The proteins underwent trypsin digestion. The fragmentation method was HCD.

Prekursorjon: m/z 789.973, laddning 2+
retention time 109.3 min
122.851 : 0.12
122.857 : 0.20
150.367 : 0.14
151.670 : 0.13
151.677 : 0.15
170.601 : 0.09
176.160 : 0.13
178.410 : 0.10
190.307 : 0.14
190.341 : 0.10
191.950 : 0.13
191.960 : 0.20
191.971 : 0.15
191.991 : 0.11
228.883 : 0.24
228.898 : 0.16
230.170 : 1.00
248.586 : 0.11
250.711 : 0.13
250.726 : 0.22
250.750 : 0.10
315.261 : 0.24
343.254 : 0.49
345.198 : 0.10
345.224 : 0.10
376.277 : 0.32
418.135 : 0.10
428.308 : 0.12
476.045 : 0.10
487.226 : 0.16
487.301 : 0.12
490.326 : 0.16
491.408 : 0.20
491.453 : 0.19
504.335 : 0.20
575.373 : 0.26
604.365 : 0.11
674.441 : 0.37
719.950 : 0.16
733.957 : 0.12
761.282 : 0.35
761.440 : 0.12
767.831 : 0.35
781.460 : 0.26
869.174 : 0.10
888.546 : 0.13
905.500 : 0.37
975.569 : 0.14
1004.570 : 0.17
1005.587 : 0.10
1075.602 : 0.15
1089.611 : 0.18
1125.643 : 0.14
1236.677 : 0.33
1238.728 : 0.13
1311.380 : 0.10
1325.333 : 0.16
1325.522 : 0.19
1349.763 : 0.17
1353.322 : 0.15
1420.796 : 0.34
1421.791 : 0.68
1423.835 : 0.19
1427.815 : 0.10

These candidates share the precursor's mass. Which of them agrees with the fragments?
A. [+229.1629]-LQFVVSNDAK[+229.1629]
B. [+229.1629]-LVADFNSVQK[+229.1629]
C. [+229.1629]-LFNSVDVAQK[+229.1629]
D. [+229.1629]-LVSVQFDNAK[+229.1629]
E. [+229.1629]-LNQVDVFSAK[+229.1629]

C

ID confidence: fairly high
Fragment annotation:
  230.170 intact tag
  315.261 a1
  343.254 b1
  376.277 y1
  490.326 b2
  504.335 y2
  575.373 y3
  604.365 b3
  674.441 y4
  781.460 parent-NH3++
  888.546 y6
  905.500 b6
  975.569 y7
  1004.570 b7
  1075.602 b8
  1089.611 y8
  1236.677 y9